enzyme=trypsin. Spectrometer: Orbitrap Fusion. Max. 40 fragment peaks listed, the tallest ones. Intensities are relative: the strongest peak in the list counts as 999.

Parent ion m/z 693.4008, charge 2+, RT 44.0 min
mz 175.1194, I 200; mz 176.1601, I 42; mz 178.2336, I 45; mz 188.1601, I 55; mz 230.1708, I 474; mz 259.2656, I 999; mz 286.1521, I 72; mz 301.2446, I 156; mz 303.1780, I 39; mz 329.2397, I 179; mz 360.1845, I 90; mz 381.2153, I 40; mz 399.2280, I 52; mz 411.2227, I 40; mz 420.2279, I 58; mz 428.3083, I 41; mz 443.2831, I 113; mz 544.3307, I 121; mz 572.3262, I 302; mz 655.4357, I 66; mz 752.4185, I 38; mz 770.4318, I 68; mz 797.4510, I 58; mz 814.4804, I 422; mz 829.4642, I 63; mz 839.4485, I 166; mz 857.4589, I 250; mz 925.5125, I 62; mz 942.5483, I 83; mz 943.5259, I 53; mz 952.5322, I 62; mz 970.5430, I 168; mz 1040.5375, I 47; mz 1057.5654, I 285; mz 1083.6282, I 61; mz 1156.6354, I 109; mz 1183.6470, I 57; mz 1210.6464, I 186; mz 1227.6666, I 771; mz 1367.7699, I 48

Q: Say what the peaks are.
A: 175.12 -> y1; 303.18 -> y2; 814.48 -> y7; 943.53 -> y8; 1057.57 -> y9; 329.24 -> b1; 443.28 -> b2; 572.33 -> b3; 770.43 -> b5; 857.46 -> b6; 970.54 -> b7; 1083.63 -> b8; 286.15 -> y2-17; 797.45 -> y7-17; 925.51 -> y8-18; 1040.54 -> y9-17; 752.42 -> b5-18; 839.45 -> b6-18; 952.53 -> b7-18; 301.24 -> a1; 544.33 -> a3; 829.46 -> a6; 942.55 -> a7; 399.23 -> int. PTSL; 230.17 -> tag ion

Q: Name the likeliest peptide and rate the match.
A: [+229.1629]-VNEPTSLIQR
Reliability: very strong, 99%

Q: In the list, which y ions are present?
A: y1, y2, y7, y8 and y9.

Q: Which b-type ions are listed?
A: b1, b2, b3, b5, b6, b7 and b8.

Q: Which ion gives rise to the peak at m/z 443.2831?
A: The ion at m/z 443.2831 is b2, corresponding to the first 2 residues (VN), charge 1+.